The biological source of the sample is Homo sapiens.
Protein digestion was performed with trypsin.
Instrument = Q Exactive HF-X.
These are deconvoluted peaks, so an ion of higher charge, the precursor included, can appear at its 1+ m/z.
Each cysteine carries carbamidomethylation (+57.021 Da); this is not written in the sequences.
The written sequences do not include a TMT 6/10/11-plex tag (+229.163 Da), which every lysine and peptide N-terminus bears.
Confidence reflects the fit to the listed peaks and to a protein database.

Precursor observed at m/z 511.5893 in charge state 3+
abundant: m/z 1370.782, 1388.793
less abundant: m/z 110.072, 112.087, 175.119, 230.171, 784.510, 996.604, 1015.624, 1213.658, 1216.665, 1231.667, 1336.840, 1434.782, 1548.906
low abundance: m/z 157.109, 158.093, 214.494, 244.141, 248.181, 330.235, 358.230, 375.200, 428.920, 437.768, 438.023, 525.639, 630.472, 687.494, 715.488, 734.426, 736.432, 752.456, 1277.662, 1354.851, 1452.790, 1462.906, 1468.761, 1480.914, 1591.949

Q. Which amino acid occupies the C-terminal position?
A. The residue is arginine (R).

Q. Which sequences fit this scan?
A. QKS(ph)M(ox)EAER
ID confidence: 99%

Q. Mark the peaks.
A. y1 175.119, y3 375.200, b1 358.230, b2 715.488, y1-H2O 157.109, y1-NH3 158.093, b3-H3PO4 784.510, a1 330.235, a2 687.494, immonium R-NH3 112.087, cleaved tag 230.171

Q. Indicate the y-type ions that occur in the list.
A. y1 and y3.

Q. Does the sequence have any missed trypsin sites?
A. Missed sites: 1, after K2.

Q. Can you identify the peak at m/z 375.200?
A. That peak, m/z 375.200, is y3: the last 3 residues (AER), charge 1+.